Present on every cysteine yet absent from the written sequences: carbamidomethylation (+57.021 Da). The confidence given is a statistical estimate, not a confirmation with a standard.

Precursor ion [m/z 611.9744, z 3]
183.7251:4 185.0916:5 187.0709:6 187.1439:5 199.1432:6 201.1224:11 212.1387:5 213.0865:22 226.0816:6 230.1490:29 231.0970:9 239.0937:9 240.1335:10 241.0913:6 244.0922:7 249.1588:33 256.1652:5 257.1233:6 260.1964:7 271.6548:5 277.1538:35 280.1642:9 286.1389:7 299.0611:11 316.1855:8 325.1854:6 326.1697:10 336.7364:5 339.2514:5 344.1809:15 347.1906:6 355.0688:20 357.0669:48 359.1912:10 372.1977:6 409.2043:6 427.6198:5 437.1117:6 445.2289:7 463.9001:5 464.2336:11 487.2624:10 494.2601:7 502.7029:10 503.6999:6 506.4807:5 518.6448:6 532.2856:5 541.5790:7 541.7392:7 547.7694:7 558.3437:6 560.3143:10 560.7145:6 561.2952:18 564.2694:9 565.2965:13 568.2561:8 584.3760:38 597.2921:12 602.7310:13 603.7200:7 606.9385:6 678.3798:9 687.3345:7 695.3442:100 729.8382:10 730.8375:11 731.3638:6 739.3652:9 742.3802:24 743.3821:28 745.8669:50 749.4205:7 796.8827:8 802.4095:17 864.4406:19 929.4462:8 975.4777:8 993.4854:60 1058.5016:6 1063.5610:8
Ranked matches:
- (+42.01)-STLTPAQRFDDEKQR | strong, 90%
Mods: acetylation on the N-terminus
Formula: C77H124N24O28
Monoisotopic mass: 1832.9017 Da
Precursor mass error: -0.2 ppm
Matched intensity: 24%
Backbone bonds with an ion: 4 of 14
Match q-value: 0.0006
From protein: Putative exocyst complex component sec3 protein (CTHT_0043330, G0S8T7)
Taxon: Chaetomium thermophilum
Precursor neutral mass: 1832.901 Da
Assignments: 213.0865 [b2-H2O], 231.0970 [b2], 271.6548 [y4-H2O 2+], 316.1855 [a3], 326.1697 [b3-H2O], 344.1809 [b3], 445.2289 [b4], 560.3143 [y4], 695.3442 [y11 2+], 745.8669 [y12 2+], 802.4095 [y13 2+]
Apparently also in the isolation window: TKEDAIAFAEK/2 at m/z 611.82, with 230.1490 [b2], 347.1906 [y3], 359.1912 [b3], 494.2601 [y4], 565.2965 [y5], 678.3798 [y6], 749.4205 [y7], 864.4406 [y8], 993.4854 [y9]

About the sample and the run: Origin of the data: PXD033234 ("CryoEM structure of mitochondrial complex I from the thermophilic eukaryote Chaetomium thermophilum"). Sample origin: Thermochaetoides thermophila. Protease used: trypsin. Mass spectrometer Orbitrap Fusion Lumos, fragmentation HCD.